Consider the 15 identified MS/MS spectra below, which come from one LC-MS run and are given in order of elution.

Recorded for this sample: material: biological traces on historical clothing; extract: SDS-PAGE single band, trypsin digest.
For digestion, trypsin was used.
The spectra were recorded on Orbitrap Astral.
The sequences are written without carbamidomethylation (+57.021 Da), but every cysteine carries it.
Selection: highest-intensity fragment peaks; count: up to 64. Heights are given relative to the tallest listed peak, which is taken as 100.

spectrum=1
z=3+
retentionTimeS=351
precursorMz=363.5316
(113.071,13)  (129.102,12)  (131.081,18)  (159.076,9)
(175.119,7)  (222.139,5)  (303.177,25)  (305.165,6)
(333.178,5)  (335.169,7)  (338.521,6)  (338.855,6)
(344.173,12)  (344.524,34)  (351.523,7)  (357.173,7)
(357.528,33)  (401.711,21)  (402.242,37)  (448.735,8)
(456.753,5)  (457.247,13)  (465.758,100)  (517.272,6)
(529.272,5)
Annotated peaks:
175.119 → y1 +R
303.177 → y2 +Q
402.242 → y3 +V
517.272 → y4 +D
401.711 → y6²⁺ +RE
465.758 → y7²⁺ +K
344.524 → y8³⁺ +T
159.076 → b2 +GT
222.139 → b4²⁺ +KR
344.173 → b6²⁺ +ED
456.753 → y7-H2O²⁺
457.247 → y7-NH3²⁺
335.169 → b6-H2O²⁺
448.735 → b8-H2O²⁺
131.081 → a2
357.528 → prec-H2O³⁺
529.272 → int. KRED
Likeliest peptide: GTKREDVQR 0.99

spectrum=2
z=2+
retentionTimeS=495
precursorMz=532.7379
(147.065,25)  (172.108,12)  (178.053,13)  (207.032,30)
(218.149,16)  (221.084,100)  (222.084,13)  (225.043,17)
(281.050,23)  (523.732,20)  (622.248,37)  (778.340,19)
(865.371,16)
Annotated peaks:
218.149 → y2 +AK
622.248 → y5 +CED
778.340 → y7 +GV
865.371 → y8 +S
172.108 → a2
523.732 → prec-H2O²⁺
Likeliest peptide: QASGVCEDAK 0.90

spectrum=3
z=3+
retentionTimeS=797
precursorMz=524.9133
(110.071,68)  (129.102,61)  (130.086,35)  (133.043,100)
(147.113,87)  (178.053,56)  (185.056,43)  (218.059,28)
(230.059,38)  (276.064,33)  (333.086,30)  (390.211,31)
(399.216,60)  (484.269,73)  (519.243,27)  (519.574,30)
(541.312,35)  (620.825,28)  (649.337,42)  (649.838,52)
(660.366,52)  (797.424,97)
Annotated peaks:
147.113 → y1 +K
660.366 → y6
797.424 → y7 +H
399.216 → y7²⁺
484.269 → y9²⁺ +AV
620.825 → y11²⁺ +CI
649.337 → y12²⁺ +G
276.064 → b2 +CD
333.086 → b3 +G
129.102 → y1-H2O
130.086 → y1-NH3
390.211 → y7-H2O²⁺
133.043 → a1
218.059 → int. GC
110.071 → immonium H
649.838 → y12²⁺+i
Likeliest peptide: CDGCIAVHSQQAVK 0.90

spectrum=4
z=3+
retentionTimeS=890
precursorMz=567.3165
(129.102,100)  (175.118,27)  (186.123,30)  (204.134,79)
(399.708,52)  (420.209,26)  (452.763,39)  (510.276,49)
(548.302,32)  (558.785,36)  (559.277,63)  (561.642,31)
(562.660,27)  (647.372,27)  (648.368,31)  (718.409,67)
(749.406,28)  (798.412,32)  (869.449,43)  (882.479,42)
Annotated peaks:
204.134 → y2 +GK
420.209 → y4 +TD
548.302 → y5 +K
647.372 → y6 +V
718.409 → y7 +A
798.412 → b9
399.708 → b9²⁺
869.449 → b10 +A
129.102 → y1-H2O
186.123 → y2-H2O
561.642 → prec-NH3³⁺
Likeliest peptide: KAGNVAAEGAIAVKTDGK 0.90

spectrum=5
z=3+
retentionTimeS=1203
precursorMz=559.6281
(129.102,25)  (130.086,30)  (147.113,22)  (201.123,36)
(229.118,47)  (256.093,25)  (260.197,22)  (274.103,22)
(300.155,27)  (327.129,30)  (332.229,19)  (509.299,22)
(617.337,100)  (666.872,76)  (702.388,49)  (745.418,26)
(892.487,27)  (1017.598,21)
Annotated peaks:
147.113 → y1 +K
332.229 → y3 +GK
1017.598 → y9
509.299 → y9²⁺
617.337 → y11²⁺ +SE
666.872 → y12²⁺ +V
702.388 → y13²⁺ +A
274.103 → b3 +DGT
129.102 → y1-H2O
130.086 → y1-NH3
256.093 → b3-H2O
327.129 → b4-H2O
201.123 → int. SL
229.118 → int. LD
Likeliest peptide: DGTAVSESLDELKGKK 0.90

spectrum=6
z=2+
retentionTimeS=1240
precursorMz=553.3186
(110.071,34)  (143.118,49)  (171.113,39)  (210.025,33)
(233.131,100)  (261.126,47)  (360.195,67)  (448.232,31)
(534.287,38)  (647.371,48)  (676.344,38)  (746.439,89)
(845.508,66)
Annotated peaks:
534.287 → y5
647.371 → y6 +L
746.439 → y7 +V
845.508 → y8 +V
261.126 → b2 +M(ox)L
360.195 → b3 +V
233.131 → a2
Likeliest peptide: M(ox)LVVLTNTAK 0.90

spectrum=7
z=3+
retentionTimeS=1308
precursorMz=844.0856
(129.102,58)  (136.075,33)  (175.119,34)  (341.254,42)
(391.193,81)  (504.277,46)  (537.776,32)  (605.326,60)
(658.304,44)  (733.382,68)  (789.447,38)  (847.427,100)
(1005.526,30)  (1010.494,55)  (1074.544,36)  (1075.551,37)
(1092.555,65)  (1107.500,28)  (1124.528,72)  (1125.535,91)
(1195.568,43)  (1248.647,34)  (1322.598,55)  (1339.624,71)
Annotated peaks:
175.119 → y1 +R
391.193 → y3 +SE
504.277 → y4 +L
605.326 → y5 +T
733.382 → y6 +Q
847.427 → y7 +N
1010.494 → y8 +Y
1124.528 → y9 +N
1195.568 → y10 +A
1339.624 → y12 +GS
341.254 → b3 +KVI
789.447 → b7
1005.526 → b9 +TD
1092.555 → b10 +S
1248.647 → b12 +VG
1107.500 → y9-NH3
1322.598 → y12-NH3
1074.544 → b10-H2O
537.776 → b10-H2O²⁺
136.075 → immonium Y
1075.551 → b10-H2O+i
1125.535 → y9+i
Likeliest peptide: KVIVEGYTDSVGSANYNQTLSER 0.99

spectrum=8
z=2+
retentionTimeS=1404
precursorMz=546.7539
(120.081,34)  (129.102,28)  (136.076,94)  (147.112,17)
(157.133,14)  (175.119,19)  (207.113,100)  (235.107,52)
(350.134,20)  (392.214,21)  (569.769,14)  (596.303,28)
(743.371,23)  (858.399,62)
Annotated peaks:
147.112 → y1 +K
392.214 → y4 +SAS
596.303 → y6 +GF
743.371 → y7 +F
858.399 → y8 +D
235.107 → b2 +AY
350.134 → b3 +D
129.102 → y1-H2O
207.113 → a2
120.081 → immonium F
136.076 → immonium Y
Likeliest peptide: AYDFGFSASK 0.99

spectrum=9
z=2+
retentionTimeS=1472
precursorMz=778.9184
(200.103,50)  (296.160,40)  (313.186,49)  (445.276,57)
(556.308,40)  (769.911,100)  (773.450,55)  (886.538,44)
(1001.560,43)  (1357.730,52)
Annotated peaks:
445.276 → y5
773.450 → y8 +TVQ
886.538 → y9 +L
1001.560 → y10 +D
1357.730 → y13 +LDQ
200.103 → b2 +QA
313.186 → b3 +L
556.308 → y6-NH3
296.160 → b3-NH3
769.911 → prec-H2O²⁺
Likeliest peptide: QALDQDLTVQLGAGK 0.90

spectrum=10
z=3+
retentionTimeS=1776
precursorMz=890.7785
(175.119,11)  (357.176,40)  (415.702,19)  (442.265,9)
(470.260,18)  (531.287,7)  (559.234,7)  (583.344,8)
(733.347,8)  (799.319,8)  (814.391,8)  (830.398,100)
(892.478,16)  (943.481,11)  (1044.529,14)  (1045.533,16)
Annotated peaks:
175.119 → y1 +R
531.287 → y4 +ELN
733.347 → y6 +SD
830.398 → y7 +P
415.702 → y7²⁺
943.481 → y8 +L
1044.529 → y9 +T
357.176 → b3 +LEN
470.260 → b4 +L
583.344 → b5 +L
442.265 → a4
1045.533 → y9+i
Likeliest peptide: LENLLQSINDEQTQTLPSDELNR 0.90

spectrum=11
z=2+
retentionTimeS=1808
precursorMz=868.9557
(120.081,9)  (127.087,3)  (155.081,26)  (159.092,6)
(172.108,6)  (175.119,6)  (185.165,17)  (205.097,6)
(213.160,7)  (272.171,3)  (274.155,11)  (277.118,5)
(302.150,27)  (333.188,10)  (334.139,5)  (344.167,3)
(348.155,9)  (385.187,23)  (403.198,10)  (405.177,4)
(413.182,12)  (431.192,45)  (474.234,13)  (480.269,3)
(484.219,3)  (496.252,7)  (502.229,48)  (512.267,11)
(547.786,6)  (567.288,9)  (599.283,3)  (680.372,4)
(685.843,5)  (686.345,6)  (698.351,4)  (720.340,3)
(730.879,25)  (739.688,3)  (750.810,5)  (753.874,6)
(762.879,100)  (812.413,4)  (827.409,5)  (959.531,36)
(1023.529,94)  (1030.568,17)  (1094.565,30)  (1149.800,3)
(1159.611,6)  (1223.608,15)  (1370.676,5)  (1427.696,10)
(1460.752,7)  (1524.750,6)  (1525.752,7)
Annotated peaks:
175.119 → y1 +R
333.188 → y3 +SA
496.252 → y4 +Y
567.288 → y5 +A
680.372 → y6 +L
827.409 → y7 +M(ox)
1023.529 → y9 +PV
512.267 → y9²⁺
1094.565 → y10 +A
547.786 → y10²⁺
1223.608 → y11 +E
1370.676 → y12 +F
685.843 → y12²⁺
1427.696 → y13 +G
1524.750 → y14 +P
762.879 → y14²⁺
812.413 → y15²⁺ +V
213.160 → b2 +LV
959.531 → y9-CH4SO
480.269 → y9-CH4SO²⁺
1030.568 → y10-CH4SO
1159.611 → y11-CH4SO
1460.752 → y14-CH4SO
730.879 → y14-CH4SO²⁺
753.874 → y14-H2O²⁺
185.165 → a2
127.087 → int. PG-CO
155.081 → int. PG
205.097 → int. GF
277.118 → int. FE
302.150 → int. PGF
334.139 → int. GFE
344.167 → int. PVM(ox)
348.155 → int. FEA
405.177 → int. GFEA
431.192 → int. PGFE
502.229 → int. PGFEA
599.283 → int. PGFEAP
120.081 → immonium F
686.345 → y12²⁺+i
1525.752 → y14+i
Likeliest peptide: LVPGFEAPVM(ox)LAYSAR 0.99

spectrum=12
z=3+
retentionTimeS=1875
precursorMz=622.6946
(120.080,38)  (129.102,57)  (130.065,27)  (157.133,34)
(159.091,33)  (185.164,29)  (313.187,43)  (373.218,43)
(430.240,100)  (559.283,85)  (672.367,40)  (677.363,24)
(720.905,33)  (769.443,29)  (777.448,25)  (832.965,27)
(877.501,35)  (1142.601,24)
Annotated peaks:
373.218 → y3 +PTR
430.240 → y4 +G
559.283 → y5 +E
672.367 → y6 +L
1142.601 → y10
720.905 → y13²⁺ +GLK
777.448 → y14²⁺ +L
313.187 → b3 +IAQ
832.965 → y15-NH3²⁺
157.133 → a2
Likeliest peptide: IAQLGLKLDELLEGPTR 0.90

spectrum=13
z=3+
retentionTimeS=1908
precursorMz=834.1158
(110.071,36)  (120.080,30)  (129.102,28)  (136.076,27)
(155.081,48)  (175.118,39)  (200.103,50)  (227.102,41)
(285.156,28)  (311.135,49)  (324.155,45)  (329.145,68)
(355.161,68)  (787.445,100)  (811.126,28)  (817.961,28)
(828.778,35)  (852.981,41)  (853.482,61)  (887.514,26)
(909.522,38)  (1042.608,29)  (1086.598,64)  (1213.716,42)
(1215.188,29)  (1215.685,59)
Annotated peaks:
175.118 → y1 +R
787.445 → y7
1042.608 → y10 +GVV
852.981 → y18²⁺
909.522 → y19²⁺ +L
1086.598 → y22²⁺ +PEQ
200.103 → b2 +QA
329.145 → b3 +E
311.135 → b3-H2O
227.102 → int. EP
285.156 → int. AAAA
355.161 → int. PEQ
110.071 → immonium H
120.080 → immonium F
853.482 → y18²⁺+i
Likeliest peptide: QAEPEQLAAAAAHGLGVVPFSPLAR 0.90

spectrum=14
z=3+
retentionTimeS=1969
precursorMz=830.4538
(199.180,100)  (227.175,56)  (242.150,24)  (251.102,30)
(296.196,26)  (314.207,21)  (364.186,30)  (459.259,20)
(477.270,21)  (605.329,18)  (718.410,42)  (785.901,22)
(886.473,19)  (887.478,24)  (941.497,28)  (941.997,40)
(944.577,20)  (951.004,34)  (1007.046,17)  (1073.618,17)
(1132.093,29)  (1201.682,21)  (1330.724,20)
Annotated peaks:
944.577 → y9
1073.618 → y10 +E
1201.682 → y12 +GA
1330.724 → y13 +E
886.473 → y17²⁺
1007.046 → y19²⁺ +LQ
1132.093 → y21²⁺ +SY
227.175 → b2 +IL
314.207 → b3 +S
477.270 → b4 +Y
718.410 → b6 +LQ
785.901 → y15-NH3²⁺
941.497 → y18-H2O²⁺
941.997 → y18-NH3²⁺
296.196 → b3-H2O
459.259 → b4-H2O
199.180 → a2
242.150 → int. LQ
251.102 → int. SY
364.186 → int. LSY
Likeliest peptide: ILSYLQIAQEEGAELLTGGKVEK 0.90

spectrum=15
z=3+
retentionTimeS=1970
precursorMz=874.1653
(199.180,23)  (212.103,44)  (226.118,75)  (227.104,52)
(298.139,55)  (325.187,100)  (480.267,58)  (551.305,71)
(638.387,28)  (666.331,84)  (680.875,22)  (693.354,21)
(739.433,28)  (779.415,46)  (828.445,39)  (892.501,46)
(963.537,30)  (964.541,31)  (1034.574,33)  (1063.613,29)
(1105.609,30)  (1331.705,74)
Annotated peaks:
480.267 → y4
551.305 → y5 +A
666.331 → y6 +D
779.415 → y7 +L
892.501 → y8 +L
963.537 → y9 +A
1034.574 → y10 +A
1105.609 → y11 +A
1331.705 → y13 +PE
828.445 → y16²⁺ +PNL
638.387 → b6
199.180 → a2
212.103 → int. PN
226.118 → int. PQ
227.104 → int. PE
298.139 → int. PEA
325.187 → int. PQV
964.541 → y9+i
Likeliest peptide: LLPQVSLITPNLPEAAALLDAPHAR 0.90